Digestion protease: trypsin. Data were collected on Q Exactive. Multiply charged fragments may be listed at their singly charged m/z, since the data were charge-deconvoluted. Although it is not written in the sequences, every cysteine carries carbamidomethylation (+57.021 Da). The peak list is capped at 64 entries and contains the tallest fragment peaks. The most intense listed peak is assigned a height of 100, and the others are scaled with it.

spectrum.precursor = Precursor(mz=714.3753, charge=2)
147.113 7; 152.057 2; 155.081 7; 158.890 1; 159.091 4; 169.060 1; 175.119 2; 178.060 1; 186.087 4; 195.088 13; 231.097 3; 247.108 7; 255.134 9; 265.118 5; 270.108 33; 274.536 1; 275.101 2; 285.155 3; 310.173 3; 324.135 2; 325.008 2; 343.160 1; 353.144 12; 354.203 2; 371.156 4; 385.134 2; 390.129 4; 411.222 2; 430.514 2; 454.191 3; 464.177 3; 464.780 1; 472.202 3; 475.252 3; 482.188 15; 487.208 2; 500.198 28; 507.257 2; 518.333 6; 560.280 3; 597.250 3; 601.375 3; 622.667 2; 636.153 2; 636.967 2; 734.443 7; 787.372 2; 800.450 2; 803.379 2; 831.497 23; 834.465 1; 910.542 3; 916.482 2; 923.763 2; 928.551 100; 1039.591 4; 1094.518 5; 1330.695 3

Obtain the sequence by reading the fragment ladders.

In neutral form, the 2+ precursor at m/z 714.3753 has a mass of 1426.736 Da.

The y series goes from the C-terminus, and its starting value is water plus a proton (19.018):
y1 147.113: +128.095 = K
y2 310.173: +163.060 = Y
y3 411.222: +101.049 = T
y ion 734.443: +323.221 = an unassigned stretch
y ion 831.497: +97.054 = P
y ion 928.551: +97.054 = P
y ion 1330.695: +402.144 = an unassigned stretch
MH+ exceeds the last y ion by 97.05, corresponding to P

Stepping through the b ions from the N-terminus, beginning from a proton (1.007):
b2 155.081: +154.074 = possibly G + P (order not shown)
b3 270.108: +115.027 = D
b4 371.156: +101.048 = T
b5 500.198: +129.042 = E
b6 597.250: +97.052 = P

Between the cleavages of b 155.081 and y 1330.695, by the precursor mass: 57.03 = G

Combined: PGDTEPP(323.221 Da)TYK. These steps give only the mass of each gap.

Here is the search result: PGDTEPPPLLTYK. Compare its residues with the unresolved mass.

323.221 Da is PLL, whose residues add up to 323.221.
The peptide's calculated mass is 1426.734 Da.

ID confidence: high, 99%
Peak assignments:
- y8, 928.551
- b3, 270.108
- b5, 500.198
- y7, 831.497
- b5-H2O, 482.188
- b4-H2O, 353.144
- b2, 155.081
- y1, 147.113
- internal TY-H2O, 247.108
- y6, 734.443
- internal PPPLL, 518.333
- internal TY, 265.118
- b4, 371.156
- y9-H2O, 1039.591
- internal TE, 231.097
- a5, 472.202
- b6, 597.250
- y2, 310.173
- y8-H2O, 910.542
- y12, 1330.695
- y3, 411.222
- a4, 343.160
- y8^2, 464.780